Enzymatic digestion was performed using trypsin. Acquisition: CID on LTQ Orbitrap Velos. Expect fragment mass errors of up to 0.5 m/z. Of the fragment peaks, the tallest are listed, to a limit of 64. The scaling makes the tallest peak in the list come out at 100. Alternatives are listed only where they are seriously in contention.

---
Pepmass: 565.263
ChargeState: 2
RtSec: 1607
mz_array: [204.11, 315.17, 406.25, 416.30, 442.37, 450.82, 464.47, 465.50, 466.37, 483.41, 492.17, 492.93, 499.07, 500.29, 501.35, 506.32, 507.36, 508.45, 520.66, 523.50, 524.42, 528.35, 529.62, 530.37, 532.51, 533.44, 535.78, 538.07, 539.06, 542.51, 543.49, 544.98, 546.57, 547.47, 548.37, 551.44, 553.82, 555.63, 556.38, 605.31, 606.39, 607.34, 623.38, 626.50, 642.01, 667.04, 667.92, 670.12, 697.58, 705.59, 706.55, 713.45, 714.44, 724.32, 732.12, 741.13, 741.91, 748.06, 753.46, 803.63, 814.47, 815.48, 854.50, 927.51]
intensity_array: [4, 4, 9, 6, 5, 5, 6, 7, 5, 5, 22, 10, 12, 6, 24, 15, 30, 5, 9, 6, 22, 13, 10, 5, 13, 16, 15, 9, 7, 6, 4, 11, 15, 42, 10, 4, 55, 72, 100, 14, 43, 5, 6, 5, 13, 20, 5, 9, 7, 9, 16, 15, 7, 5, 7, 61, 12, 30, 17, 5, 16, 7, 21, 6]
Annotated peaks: y2 at 204.11, y4 at 406.25, y5 at 507.36, y6 at 606.39, y7 at 753.46, y8 at 854.50, y9++ at 501.35, b5 at 524.42, b6 at 623.38, b7 at 724.32, b5-H2O at 506.32, b6-H2O at 605.31, p-H2O++ at 556.38, y5 isotope at 508.45, y6 isotope at 607.34
Best hit: AGM[+15.9949]TFVTSDGK, probability 99%
Elemental formula: C47H76N12O18S | Theoretical neutral mass: 1128.5121 Da | Share of listed intensity explained: 32% | Cleavages seen: 7 of 10 | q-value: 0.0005 | Observed mass: 1128.511 Da | Stretches of unproven order: A1-G2, S8-D9, G10-K11